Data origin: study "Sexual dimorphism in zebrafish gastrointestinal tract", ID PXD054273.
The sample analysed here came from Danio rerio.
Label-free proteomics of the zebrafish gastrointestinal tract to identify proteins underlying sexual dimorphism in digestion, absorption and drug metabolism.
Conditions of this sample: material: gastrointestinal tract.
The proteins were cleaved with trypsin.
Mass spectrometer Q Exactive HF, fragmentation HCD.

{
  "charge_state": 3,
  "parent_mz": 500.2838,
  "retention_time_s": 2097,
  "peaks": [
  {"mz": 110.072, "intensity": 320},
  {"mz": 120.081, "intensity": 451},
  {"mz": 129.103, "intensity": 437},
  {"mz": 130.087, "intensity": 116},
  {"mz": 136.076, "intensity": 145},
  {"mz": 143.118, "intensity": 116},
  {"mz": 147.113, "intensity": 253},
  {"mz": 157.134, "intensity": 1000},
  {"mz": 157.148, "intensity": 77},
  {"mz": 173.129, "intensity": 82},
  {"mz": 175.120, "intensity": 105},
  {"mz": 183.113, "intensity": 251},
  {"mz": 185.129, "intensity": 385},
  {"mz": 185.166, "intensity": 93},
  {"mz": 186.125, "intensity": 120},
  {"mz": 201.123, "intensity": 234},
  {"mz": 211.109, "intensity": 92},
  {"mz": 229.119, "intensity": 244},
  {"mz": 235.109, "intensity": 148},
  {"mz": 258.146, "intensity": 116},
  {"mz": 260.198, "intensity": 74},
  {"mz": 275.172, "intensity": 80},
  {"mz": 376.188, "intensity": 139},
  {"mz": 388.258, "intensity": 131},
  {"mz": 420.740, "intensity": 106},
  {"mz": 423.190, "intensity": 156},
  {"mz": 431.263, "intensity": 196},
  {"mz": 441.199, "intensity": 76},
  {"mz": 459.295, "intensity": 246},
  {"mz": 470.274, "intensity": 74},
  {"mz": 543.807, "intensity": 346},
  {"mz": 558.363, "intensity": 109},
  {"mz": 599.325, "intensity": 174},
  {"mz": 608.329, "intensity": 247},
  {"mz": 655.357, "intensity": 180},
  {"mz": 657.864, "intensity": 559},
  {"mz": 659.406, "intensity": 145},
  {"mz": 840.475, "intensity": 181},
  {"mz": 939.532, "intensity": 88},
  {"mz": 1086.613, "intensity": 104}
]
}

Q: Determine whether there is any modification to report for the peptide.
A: Yes, specifically carbamidomethylation on K7.

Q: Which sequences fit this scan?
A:
1. AIVEFVK[+57.0215]SHGNLK	0.90

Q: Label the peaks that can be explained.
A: {"147.11": "y1", "260.20": "y2", "431.26": "y4", "655.36": "y6", "840.48": "y7", "420.74": "y7^2+", "939.53": "y8", "470.27": "y8^2+", "1086.61": "y9", "543.81": "y9^2+", "608.33": "y10^2+", "657.86": "y11^2+", "185.13": "b2", "129.10": "y1-18", "130.09": "y1-17", "599.33": "y10-18^2+", "157.13": "a2", "201.12": "int(VE-28)", "211.11": "int(VE-18)", "229.12": "int(VE)", "376.19": "int(VEF)", "110.07": "immonium H", "120.08": "immonium F"}

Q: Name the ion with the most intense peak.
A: That's a2 at m/z 157.134, in other words the first 2 residues (AI), charge 1+, minus CO.

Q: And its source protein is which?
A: Carboxypeptidase A1 (cpa1, Q4VBJ2), residues 287 to 299.